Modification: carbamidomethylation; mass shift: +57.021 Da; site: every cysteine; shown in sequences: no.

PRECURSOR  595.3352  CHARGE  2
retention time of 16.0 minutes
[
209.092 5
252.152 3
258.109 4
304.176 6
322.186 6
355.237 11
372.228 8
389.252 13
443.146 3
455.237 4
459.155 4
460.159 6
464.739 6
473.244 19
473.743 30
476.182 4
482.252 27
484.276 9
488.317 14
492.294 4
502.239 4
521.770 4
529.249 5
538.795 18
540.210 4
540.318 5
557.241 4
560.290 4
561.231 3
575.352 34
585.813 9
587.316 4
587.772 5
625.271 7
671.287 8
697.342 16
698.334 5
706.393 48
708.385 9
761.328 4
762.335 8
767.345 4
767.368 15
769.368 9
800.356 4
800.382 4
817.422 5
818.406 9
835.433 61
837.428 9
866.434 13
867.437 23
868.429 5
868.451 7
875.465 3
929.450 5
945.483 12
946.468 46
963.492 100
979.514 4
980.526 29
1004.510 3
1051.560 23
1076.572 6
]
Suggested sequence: LIQEMSVNKK
Probability correct: 99%
Chemical formula: C51H92N14O16S | Calculated monoisotopic mass: 1188.6536 Da | Precursor mass error: +1.9 ppm | Bonds covered: 7 of 9 | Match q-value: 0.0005 | Observed mass: 1188.656 Da | Order taken from the database: N8-K10
Peak assignments: [(258.109, "internal-QE"), (355.237, "b3+"), (372.228, "y3-NH3+"), (389.252, "y3+"), (473.244, "y8-H2O++"), (473.743, "y8-NH3++"), (476.182, "internal-QEMS"), (482.252, "y8++"), (484.276, "b4+"), (488.317, "y4+"), (538.795, "y9++"), (575.352, "y5+"), (706.393, "y6+"), (817.422, "y7-H2O+"), (818.406, "y7-NH3+"), (835.433, "y7+"), (945.483, "y8-H2O+"), (946.468, "y8-NH3+"), (963.492, "y8+"), (1076.572, "y9+")]

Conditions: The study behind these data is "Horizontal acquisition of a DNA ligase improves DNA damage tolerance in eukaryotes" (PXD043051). The biological material was derived from Adineta vaga. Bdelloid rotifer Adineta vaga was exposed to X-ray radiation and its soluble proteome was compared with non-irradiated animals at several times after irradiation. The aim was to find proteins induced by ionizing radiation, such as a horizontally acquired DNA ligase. Digestion: trypsin. The instrument used was timsTOF Pro.